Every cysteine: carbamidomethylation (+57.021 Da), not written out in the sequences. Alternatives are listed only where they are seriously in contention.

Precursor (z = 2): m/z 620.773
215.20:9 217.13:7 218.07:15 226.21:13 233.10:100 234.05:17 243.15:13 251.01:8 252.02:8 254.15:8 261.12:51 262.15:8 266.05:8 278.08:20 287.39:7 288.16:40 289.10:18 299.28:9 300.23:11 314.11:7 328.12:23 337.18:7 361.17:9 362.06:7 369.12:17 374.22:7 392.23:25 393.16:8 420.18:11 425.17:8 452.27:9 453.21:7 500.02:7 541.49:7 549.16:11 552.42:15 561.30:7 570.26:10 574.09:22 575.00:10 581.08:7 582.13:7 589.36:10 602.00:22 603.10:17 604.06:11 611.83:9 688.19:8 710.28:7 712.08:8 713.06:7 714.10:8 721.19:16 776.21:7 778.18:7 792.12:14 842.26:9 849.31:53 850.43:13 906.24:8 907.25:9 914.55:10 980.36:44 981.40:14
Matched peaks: {"y2": 218.07, "a2": 233.10, "b2": 261.12, "y3": 289.10, "y7^2": 361.17, "b3-H2O": 374.22, "b3": 392.23, "b3 iso1": 393.16, "y4": 420.18, "y9^2": 425.17, "y5": 549.16, "parent-H2O^2": 611.83, "y7": 721.19, "y9": 849.31, "y9 iso1": 850.43, "y10": 980.36, "y10 iso1": 981.40}
Matches:
1. M[Oxidation]LMGAGDEMAAK, probability 0.99
Modifications: oxidation on M1 | Chemical formula: C49H85N13O18S3 | Calculated monoisotopic mass: 1239.5298 Da | Explained intensity: 44% | Bonds covered: 7 of 11 | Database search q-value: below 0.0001 | Protein match: Acetyl-coenzyme A synthetase (acsA, P39062) | Protein positions: 309-320 | Species: Bacillus subtilis

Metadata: Sample from Bacillus subtilis subsp. subtilis NCIB 3610 = ATCC 6051 = DSM 10. Sample details: strain: NCIB 3610; material: pellicle biofilm cells; time: 32 h. Protease for the digest: trypsin. Acquired with HCD fragmentation. Low-resolution MS/MS; allow 0.5 m/z on fragment masses.